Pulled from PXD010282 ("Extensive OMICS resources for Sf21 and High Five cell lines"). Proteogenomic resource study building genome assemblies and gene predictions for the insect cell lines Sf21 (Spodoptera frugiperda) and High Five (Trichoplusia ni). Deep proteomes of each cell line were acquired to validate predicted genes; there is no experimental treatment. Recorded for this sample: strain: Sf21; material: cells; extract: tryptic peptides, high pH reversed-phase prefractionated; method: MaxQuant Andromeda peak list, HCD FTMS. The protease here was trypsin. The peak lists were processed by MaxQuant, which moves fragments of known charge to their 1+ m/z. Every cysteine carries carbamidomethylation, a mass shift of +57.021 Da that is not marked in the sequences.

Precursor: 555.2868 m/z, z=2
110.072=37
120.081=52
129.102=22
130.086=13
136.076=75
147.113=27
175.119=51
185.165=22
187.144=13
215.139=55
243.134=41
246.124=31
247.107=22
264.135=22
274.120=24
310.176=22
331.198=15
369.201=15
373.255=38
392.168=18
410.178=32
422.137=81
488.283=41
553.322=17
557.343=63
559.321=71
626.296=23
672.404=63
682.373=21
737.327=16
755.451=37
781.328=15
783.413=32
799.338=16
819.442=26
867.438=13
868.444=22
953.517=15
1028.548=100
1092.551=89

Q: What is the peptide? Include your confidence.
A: LELQMNAYK
Probability correct: 99%

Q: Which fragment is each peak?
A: 129.102 -> y1-H2O; 130.086 -> y1-NH3; 136.076 -> imm Y; 147.113 -> y1; 215.139 -> a2; 243.134 -> b2; 310.176 -> y2; 626.296 -> y5; 737.327 -> y6-NH3; 867.438 -> y7

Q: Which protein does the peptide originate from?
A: SFRICE_015572 (SFRICE_015572, A0A2H1W0A5, Spodoptera frugiperda), residues 324 to 332; the same sequence is also encoded elsewhere (other genes: 2).

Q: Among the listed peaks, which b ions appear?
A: b2.

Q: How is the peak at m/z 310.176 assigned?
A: The ion y2 accounts for m/z 310.176: the last 2 residues (YK), charge 1+.